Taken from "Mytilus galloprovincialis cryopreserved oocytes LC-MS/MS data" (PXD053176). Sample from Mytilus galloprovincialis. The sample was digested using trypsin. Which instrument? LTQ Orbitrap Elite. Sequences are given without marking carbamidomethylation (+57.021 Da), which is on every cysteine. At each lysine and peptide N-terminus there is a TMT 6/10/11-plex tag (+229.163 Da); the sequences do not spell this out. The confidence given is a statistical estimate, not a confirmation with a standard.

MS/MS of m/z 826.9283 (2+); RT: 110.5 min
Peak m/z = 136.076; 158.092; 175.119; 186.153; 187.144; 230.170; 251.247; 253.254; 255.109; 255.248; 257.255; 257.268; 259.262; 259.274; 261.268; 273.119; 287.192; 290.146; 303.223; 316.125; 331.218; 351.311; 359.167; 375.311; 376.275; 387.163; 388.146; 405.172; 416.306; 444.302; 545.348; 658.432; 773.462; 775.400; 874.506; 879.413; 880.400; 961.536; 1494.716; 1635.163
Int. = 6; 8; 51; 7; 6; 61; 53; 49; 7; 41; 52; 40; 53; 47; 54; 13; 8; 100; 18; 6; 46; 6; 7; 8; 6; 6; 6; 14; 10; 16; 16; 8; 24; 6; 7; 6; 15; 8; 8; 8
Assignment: TITLDTSVSTN(deam)DR (secure, 99%)
Calculated mass: 1651.8467 Da; Precursor mass error: -2.8 ppm; Intensity explained: 47%; Neutral mass: 1651.842 Da; Order not shown by the fragments: V8-T10
Peak annotations: 158.092 = y1-NH3, 175.119 = y1, 230.170 = cleaved tag, 273.119 = y2-NH3, 290.146 = y2, 303.223 = a1, 331.218 = b1, 387.163 = y3-H2O, 388.146 = y3-NH3, 405.172 = y3, 416.306 = a2, 444.302 = b2, 545.348 = b3, 658.432 = b4, 773.462 = b5, 874.506 = b6, 880.400 = y8, 961.536 = b7